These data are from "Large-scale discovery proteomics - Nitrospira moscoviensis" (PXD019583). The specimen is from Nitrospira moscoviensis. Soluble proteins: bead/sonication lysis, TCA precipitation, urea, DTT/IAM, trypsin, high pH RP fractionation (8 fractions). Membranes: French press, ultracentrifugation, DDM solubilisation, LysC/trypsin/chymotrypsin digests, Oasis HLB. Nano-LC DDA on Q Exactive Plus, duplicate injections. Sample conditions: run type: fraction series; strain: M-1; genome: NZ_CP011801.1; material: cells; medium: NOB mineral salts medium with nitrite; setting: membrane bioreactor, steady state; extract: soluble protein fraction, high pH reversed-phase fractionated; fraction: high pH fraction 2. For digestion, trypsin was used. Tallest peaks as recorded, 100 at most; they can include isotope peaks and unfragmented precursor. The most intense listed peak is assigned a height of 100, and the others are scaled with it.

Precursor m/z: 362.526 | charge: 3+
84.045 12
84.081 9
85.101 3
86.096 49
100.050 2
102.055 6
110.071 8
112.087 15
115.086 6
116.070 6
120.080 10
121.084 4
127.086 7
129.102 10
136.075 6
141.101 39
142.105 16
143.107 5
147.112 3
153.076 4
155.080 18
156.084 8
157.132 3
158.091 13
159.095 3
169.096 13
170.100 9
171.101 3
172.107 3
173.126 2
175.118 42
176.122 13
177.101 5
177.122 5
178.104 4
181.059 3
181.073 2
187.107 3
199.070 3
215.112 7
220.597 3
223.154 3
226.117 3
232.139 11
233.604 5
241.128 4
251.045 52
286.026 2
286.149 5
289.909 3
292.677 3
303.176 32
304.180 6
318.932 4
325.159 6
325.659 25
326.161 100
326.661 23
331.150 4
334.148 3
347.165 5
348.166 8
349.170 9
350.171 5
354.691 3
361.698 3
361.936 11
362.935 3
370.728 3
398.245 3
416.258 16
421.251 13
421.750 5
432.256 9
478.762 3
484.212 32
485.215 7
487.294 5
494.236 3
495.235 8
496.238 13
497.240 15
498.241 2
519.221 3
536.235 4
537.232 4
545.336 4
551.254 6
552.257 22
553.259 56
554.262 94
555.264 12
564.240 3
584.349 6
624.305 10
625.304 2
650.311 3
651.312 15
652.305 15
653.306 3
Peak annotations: 175.12 y1 +R, 232.14 y2 +G, 303.18 y3 +A, 416.26 y4 +L, 487.29 y5 +A, 584.35 y6 +P, 292.68 y6(2+), 370.73 y7(2+) +R, 421.25 y8(2+) +T, 478.76 y9(2+) +D, 158.09 y1-17, 215.11 y2-17, 286.15 y3-17, 398.25 y4-18, 484.21 b4-18, 652.31 b6-18, 102.06 a1, 84.05 Imm-E-18, 86.10 Imm-L/I, 112.09 Imm-R-17, 159.10 y1-17 13C, 176.12 y1 13C, 304.18 y3 13C, 421.75 y8(2+) 13C, 485.22 b4-18 13C, 653.31 b6-18 13C
Call: EDTRPALAGR
Probability: 99%
Mods: none
Elemental formula: C44H76N16O16
Matched intensity: 29%
Protein's organism: Nitrospira moscoviensis
Measured neutral mass: 1084.556 Da